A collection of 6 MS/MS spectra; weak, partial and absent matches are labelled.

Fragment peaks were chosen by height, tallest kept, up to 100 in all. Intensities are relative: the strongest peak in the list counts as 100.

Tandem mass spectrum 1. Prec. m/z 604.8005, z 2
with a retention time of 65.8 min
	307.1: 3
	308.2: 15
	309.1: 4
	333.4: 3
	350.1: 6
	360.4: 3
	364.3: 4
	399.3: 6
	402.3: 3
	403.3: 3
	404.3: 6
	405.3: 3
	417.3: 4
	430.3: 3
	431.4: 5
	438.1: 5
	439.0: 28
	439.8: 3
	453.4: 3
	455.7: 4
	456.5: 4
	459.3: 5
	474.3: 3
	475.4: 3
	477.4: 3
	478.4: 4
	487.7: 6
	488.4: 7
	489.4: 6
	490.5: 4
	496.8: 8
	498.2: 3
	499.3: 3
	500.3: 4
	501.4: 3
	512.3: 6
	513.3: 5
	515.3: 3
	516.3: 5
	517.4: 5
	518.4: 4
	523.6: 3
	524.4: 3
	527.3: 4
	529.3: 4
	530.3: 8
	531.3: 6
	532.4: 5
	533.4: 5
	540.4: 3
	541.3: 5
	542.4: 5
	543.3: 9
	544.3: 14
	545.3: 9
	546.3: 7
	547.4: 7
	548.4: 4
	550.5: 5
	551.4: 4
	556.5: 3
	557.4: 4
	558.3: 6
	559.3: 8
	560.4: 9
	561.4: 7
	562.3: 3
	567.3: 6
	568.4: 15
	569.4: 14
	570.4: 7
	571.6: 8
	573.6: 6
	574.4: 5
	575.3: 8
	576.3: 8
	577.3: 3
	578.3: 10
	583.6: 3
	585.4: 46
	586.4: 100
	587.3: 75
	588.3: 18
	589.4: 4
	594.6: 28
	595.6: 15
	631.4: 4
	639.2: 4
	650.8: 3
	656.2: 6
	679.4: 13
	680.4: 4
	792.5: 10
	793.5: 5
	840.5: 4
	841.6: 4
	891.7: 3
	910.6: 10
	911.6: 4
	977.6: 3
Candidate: SETVLTC[+71.0371]ATGR (0.40)
Neutral mass: 1207.586 Da
What each peak is:
ion	m/z
y6+	679.4
y5+	578.3
y7+	792.5
y5-H2O+	560.4
y9++	496.8
b5+	530.3
b4-H2O+	399.3
b5-H2O+	512.3
y4+	404.3
y7+ isotope	793.5
b4+	417.3
b6+	631.4
y6+ isotope	680.4
b9+	977.6
y3+	333.4

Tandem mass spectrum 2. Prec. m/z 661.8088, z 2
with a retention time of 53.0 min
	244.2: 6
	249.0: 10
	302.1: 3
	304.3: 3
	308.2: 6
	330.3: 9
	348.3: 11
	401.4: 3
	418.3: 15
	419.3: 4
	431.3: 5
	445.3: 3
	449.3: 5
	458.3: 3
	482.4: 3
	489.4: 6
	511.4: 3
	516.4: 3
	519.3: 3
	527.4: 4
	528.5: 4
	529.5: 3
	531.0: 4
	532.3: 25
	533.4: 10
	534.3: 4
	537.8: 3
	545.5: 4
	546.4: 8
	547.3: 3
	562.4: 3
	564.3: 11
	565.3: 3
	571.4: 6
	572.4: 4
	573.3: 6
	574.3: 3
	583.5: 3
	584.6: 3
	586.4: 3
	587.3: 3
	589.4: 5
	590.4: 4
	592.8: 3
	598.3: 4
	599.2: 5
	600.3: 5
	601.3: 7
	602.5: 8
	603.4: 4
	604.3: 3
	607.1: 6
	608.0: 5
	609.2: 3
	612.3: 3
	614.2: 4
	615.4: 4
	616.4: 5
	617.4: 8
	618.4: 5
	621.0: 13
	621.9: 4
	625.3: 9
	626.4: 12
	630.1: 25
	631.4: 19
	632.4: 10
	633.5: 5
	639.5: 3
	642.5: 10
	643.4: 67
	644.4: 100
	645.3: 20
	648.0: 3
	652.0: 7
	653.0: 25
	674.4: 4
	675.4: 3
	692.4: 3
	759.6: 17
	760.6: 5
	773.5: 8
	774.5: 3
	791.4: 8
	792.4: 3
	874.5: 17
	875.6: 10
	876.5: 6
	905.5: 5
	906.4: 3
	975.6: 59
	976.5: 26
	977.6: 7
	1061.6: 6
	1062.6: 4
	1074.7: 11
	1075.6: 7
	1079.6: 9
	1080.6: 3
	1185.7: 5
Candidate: M[+15.9949]TVTDQVNC[+71.0371]PK (0.90)
Elemental formula: C53H91N15O20S2
Calculated mass: 1321.6006 Da
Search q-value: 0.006
Neutral mass: 1321.603 Da
Order not fixed by the main ion series: M1-T2, P10-K11
What each peak is:
ion	m/z
y8+	975.6
y8+ isotope	976.5
parent-H2O++	653.0
y4+	532.3
y5+	631.4
y7+	874.5
y6+	759.6
y3+	418.3
b3+	348.3
y9+	1074.7
b5+	564.3
y4+ isotope	533.4
b2+	249.0
y7+ isotope	875.6
y5+ isotope	632.4
b9+	1079.6
b3-H2O+	330.3
b7+	791.4
b5-H2O+	546.4
y9+ isotope	1075.6
b9-H2O+	1061.6
y2+	244.2
b4+	449.3
y6+ isotope	760.6
b8+	905.5
b4-H2O+	431.3
b9-H2O+ isotope	1062.6
b6-H2O+	674.4
y3+ isotope	419.3
b5+ isotope	565.3
b6+	692.4
b9+ isotope	1080.6
b8+ isotope	906.4
b5-H2O+ isotope	547.3
b7+ isotope	792.4

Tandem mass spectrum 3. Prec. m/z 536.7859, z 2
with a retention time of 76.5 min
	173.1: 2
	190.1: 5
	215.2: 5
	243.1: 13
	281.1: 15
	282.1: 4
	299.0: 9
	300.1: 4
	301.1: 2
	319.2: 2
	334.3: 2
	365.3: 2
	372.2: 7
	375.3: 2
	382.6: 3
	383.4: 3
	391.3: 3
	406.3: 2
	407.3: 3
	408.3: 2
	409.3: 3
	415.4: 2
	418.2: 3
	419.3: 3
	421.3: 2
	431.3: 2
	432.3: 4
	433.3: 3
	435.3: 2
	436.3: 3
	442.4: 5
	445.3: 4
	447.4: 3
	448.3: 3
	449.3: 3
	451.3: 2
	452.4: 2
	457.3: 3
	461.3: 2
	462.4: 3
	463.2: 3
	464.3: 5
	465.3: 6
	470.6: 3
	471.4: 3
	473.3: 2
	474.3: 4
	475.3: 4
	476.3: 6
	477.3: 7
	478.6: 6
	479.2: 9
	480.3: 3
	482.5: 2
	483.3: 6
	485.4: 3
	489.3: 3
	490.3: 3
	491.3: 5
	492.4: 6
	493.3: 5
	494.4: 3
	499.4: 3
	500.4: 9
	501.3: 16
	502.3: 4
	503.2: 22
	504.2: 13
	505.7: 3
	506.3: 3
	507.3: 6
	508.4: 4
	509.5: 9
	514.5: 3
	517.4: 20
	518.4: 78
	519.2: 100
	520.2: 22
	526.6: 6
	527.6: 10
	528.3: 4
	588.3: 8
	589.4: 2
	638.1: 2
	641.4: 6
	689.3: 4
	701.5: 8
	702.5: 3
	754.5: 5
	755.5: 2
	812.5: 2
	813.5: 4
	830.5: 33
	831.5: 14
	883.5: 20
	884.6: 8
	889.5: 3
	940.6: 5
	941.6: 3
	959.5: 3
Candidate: IEEIRLEGN (0.99)
Elemental formula: C45H77N13O17
Calculated mass: 1071.5560 Da
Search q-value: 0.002
Neutral mass: 1071.557 Da
Order not fixed by the main ion series: none
What each peak is:
ion	m/z
y7+	830.5
b7+	883.5
y7+ isotope	831.5
b2+	243.1
parent-H2O++	527.6
y6+	701.5
y5+	588.3
b7+ isotope	884.6
b3+	372.2
b5+	641.4
a2+	215.2
b6+	754.5
b8+	940.6
y2+	190.1
y4+	432.3
y7-NH3+	813.5
y8+	959.5
b4+	485.4
y6+ isotope	702.5
y3+	319.2
b6+ isotope	755.5
y5+ isotope	589.4
y2-NH3+	173.1
y7-H2O+	812.5

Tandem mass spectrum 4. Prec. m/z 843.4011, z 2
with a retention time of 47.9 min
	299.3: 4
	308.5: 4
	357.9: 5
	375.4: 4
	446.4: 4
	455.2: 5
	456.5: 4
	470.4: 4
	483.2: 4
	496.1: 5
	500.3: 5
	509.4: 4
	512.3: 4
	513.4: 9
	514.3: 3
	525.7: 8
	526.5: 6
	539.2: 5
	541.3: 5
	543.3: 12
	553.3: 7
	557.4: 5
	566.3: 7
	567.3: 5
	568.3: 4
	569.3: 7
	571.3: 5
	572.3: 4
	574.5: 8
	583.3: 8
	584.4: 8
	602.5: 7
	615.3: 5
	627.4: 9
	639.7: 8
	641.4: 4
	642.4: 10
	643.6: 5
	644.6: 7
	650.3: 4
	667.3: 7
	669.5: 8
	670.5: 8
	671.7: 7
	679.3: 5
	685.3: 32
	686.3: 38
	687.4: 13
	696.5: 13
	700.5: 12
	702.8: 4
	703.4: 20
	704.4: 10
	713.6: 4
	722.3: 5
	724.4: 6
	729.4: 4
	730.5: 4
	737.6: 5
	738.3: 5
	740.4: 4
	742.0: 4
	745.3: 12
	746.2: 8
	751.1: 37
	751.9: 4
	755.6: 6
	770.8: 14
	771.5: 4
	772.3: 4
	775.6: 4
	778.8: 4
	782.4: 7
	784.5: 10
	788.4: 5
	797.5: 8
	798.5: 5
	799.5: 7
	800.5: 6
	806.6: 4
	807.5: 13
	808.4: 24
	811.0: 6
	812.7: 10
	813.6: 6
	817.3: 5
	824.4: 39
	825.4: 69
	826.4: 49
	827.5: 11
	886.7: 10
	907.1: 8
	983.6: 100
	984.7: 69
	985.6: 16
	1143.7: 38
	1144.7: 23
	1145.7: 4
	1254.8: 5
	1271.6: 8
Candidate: ANTGAQC[+57.0215]PPSQQEGLK (0.99)
Elemental formula: C68H112N22O26S
Calculated mass: 1684.7839 Da
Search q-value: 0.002
Neutral mass: 1684.788 Da
Order not fixed by the main ion series: A1-N2, G4-Q6, P9-Q11, E13-K16
What each peak is:
ion	m/z
y9+	983.6
y9+ isotope	984.7
b7-NH3+	686.3
y10+	1143.7
y14++	751.1
b7-H2O+	685.3
y10+ isotope	1144.7
b7+	703.4
b7-NH3+ isotope	687.4
b6+	543.3
y13++	700.5
b7+ isotope	704.4
y8+	886.7
y11-H2O++	627.4
y5+	574.5
b8-H2O+	782.4
b8+	800.5
y5-NH3+	557.4
y4+	446.4
y7-H2O+	771.5
y3-H2O+	299.3

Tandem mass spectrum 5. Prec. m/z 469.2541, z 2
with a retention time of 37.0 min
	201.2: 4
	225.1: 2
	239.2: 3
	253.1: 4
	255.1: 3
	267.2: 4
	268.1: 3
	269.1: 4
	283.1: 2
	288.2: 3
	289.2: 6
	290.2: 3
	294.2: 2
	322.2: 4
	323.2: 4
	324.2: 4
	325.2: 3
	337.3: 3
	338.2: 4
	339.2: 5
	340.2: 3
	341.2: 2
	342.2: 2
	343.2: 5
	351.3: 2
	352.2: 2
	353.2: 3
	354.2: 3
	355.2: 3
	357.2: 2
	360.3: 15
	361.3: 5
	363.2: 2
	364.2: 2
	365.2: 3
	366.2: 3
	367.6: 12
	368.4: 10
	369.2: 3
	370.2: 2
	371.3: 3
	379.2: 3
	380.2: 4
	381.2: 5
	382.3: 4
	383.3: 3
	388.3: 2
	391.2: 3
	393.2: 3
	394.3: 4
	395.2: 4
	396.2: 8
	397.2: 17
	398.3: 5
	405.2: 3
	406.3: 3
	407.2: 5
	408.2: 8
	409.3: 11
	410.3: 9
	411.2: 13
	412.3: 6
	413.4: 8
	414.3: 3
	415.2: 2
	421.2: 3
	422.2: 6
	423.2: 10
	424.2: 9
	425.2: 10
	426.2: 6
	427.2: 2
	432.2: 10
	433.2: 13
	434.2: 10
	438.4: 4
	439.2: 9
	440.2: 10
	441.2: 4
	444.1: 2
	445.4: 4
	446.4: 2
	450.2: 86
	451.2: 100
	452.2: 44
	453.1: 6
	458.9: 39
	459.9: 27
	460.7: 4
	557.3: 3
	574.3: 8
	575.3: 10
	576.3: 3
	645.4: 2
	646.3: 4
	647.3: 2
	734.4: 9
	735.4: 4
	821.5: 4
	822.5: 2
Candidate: MRSNSALR with an M+3 precursor (0.30)
Neutral mass: 936.494 Da (M+3 peak)
What each peak is:
ion	m/z
parent-H2O++	458.9
b3-H2O+	357.2

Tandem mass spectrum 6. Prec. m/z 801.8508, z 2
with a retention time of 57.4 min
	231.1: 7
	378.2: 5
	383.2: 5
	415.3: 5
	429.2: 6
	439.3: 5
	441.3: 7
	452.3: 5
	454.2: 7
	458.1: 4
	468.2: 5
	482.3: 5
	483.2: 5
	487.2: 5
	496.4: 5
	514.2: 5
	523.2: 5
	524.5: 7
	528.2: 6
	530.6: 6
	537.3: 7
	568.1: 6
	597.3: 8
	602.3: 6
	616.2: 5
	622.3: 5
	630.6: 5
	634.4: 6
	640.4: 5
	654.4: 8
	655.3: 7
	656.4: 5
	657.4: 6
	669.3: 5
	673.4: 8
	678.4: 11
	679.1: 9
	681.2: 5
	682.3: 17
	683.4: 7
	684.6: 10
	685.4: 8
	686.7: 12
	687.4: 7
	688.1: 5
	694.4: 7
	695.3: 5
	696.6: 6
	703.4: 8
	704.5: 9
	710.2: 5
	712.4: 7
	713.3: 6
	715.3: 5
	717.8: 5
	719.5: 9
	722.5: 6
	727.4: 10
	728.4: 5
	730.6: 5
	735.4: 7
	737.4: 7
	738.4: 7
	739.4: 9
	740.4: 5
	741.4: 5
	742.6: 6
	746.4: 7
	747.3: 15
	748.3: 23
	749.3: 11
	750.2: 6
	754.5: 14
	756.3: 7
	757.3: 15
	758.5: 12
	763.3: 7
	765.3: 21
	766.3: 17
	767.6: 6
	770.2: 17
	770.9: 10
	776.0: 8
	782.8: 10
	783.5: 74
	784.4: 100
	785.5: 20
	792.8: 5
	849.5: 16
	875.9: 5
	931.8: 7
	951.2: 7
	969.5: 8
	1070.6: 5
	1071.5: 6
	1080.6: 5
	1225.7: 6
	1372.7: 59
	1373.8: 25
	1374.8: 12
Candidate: TKSESTSGATQFM[+15.9949]PD (0.99)
Elemental formula: C65H103N17O28S
Calculated mass: 1601.6879 Da
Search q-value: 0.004
Neutral mass: 1601.687 Da
Order not fixed by the main ion series: T1-S5, S7-A9, T10-F12, P14-D15
What each peak is:
ion	m/z
b13+	1372.7
b9+	849.5
y6+	754.5
b7-NH3+	704.5
y9+	969.5
b7-H2O+	703.4
y2+	231.1
y6-NH3+	737.4
b12+	1225.7
b4-NH3+	429.2
b6+	634.4
y3+	378.2
y10+	1070.6

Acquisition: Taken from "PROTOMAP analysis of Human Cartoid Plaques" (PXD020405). Taxon: Homo sapiens. The study compares the proteome of ruptured (ulcerated) regions of human carotid atherosclerotic plaques with stable plaque tissue from the same specimens, using the PROTOMAP approach. Proteins were cut into peptides with trypsin. These are CID spectra. The fragment scans are low resolution (about ±0.5 m/z).